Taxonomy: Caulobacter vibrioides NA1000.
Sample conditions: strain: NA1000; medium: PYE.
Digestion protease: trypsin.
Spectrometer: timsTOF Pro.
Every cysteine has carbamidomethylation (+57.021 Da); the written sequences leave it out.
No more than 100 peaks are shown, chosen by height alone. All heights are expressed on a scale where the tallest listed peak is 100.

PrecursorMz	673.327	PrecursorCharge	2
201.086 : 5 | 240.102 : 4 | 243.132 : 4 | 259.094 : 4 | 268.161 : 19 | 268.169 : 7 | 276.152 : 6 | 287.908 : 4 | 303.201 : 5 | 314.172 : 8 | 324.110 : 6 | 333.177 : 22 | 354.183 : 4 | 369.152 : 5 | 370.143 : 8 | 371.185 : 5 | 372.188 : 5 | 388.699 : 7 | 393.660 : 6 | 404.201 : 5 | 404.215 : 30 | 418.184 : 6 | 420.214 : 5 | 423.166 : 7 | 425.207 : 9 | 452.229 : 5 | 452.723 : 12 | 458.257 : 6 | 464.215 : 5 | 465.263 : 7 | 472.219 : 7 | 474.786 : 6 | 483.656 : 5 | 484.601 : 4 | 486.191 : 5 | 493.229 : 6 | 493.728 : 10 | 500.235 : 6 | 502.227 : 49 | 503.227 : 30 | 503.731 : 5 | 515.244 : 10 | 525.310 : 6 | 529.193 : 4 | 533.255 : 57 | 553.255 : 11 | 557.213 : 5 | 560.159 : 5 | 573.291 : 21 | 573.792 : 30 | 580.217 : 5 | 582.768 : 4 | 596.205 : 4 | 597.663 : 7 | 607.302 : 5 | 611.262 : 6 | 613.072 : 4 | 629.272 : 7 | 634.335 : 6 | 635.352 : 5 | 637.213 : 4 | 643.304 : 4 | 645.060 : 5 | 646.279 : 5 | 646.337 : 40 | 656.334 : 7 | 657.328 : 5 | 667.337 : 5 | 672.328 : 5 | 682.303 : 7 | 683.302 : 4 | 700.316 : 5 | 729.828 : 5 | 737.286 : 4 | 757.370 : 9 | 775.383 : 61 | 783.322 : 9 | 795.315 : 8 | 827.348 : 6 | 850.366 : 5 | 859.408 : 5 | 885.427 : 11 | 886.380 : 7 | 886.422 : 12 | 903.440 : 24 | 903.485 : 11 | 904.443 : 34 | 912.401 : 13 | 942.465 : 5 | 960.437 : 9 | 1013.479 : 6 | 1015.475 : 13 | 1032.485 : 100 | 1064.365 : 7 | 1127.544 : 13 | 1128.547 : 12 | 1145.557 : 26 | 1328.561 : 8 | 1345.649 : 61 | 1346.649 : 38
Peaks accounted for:
m/z 276.152: y2 +EK
m/z 333.177: y3 +G
m/z 404.215: y4 +A
m/z 533.255: y5 +E
m/z 646.337: y6 +L
m/z 775.383: y7 +E
m/z 903.440: y8 +Q
m/z 452.229: y8^2+
m/z 1032.485: y9 +E
m/z 1145.557: y10 +I
m/z 573.291: y10^2+
m/z 201.086: b2 +EA
m/z 314.172: b3 +I
m/z 700.316: b6 +EQE
m/z 1013.479: b9 +LEA
m/z 515.244: y5-H2O
m/z 757.370: y7-H2O
m/z 885.427: y8-H2O
m/z 886.422: y8-NH3
m/z 1015.475: y9-NH3
m/z 1127.544: y10-H2O
m/z 425.207: b4-H2O
m/z 553.255: b5-H2O
m/z 682.303: b6-H2O
m/z 1345.649: p
m/z 243.132: int. IE
m/z 500.235: int. IEQE
m/z 683.302: b6-H2O M+1
m/z 1128.547: y10-H2O M+1
m/z 1346.649: p M+1
Interpretation: EAIEQELEAGEK [0.99]
Modified residues: none
Chemical formula: C56H92N14O24
Matched intensity: 53%
Bond coverage: 9 of 11
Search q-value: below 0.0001
Species: Caulobacter vibrioides
Observed mass: 1344.639 Da
Stretches of unproven order: E1-A2, E11-K12